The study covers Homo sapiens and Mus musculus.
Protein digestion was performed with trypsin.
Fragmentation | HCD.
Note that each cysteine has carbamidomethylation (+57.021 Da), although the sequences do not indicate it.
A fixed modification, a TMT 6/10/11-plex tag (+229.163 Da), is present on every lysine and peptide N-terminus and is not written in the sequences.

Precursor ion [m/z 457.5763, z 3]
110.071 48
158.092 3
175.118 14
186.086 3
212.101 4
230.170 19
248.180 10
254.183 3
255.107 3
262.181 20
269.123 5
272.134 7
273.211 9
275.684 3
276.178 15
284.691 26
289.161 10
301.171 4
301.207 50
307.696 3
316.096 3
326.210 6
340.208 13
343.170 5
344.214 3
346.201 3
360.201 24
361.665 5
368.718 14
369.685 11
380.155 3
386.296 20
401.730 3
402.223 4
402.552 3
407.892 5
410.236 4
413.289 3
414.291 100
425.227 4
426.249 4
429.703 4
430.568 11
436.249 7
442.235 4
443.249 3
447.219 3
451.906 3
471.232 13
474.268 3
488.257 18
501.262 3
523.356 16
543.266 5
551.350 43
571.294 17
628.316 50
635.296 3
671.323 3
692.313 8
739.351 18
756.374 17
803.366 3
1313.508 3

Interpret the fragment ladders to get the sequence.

The precursor has m/z 457.5763 and charge 3+, which gives a neutral mass of 1369.707 Da.

Beginning at water plus a proton (19.018), read the y ions from the C-terminus:
y1 175.118: +156.100 = R
y2 289.161: +114.043 = N
y3 360.201: +71.040 = A
y4 488.257: +128.056 = Q
y5 635.296: +147.039 = M(+15.99)
y6 692.313: +57.017 = G
The last y ion falls 678.40 short of MH+, which corresponds to a gap (residues unknown)

b ladder, starting at 1.007 for a proton, read from the N-terminus:
b1 301.207: +300.200 = A with the terminal +229.16
b2 414.291: +113.084 = L/I
b3 551.350: +137.059 = H

Joining the ladders at b 551.350 and y 692.313: 128.06 = Q

The matched peptide reads ALHQGM(+15.99)QANR and has a calculated mass of 1369.709 Da. Caveat: nothing in these steps tells L from I.

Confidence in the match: firm, 99%
Interpreted peaks: Imm-H (110.071); y(1)-17 (158.092); y(1) (175.118); int QG (186.086); whole tag (230.170); y(2)-17 (272.134); a(1) (273.211); b(3)(2+) (276.178); y(2) (289.161); b(1) (301.207); b(4)(2+) (340.208); y(3)-17 (343.170); y(3) (360.201); b(5)(2+) (368.718); a(2) (386.296); b(2) (414.291); b(6)(2+) (442.235); y(4)-17 (471.232); y(4) (488.257); a(3) (523.356); b(3) (551.350); y(5)-64 (571.294); y(6)-64 (628.316); y(5) (635.296); y(6) (692.313); y(7)-64 (756.374)